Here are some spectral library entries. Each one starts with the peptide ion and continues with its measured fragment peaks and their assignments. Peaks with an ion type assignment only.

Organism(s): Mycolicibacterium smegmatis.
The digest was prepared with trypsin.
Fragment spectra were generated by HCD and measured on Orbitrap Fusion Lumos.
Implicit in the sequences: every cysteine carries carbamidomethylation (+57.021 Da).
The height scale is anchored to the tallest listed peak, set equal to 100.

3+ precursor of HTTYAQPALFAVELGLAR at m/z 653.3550
> '169.097','26' "internal PA"
> '175.117','21' "y1"
> '351.663','34' "b6++"
> '416.259','83' "y4"
> '435.706','67' "b8++"
> '492.247','50' "b9++"
> '529.342','33' "y5"
> '601.299','24' "b11++"
> '658.383','70' "y6"
> '702.318','84' "b6"
> '757.453','95' "y7"
> '828.491','100' "y8"
> '870.406','59' "b8"
> '975.559','71' "y9"
> '983.484','56' "b9"
> '1088.639','40' "y10"
Confidence: confident

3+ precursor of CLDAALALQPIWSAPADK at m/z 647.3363
> '389.146','26' "b3"
> '430.228','84' "y4"
> '501.264','25' "y5"
> '531.220','23' "b5"
> '588.295','39' "y6"
> '644.301','38' "b6"
> '715.342','72' "b7"
> '774.376','84' "y7"
> '984.513','100' "y9"
Confidence: confident

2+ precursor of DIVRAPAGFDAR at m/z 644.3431
> '175.118','6' "y1"
> '201.122','5' "a2"
> '229.117','7' "b2"
> '246.155','100' "y2"
> '484.286','6' "b4"
> '586.827','18' "y11++"
> '635.832','5' "precursor-NH3++"
> '733.360','11' "y7"
> '804.397','9' "y8"
> '927.502','7' "b9"
> '1042.526','88' "b10"
Confidence: confident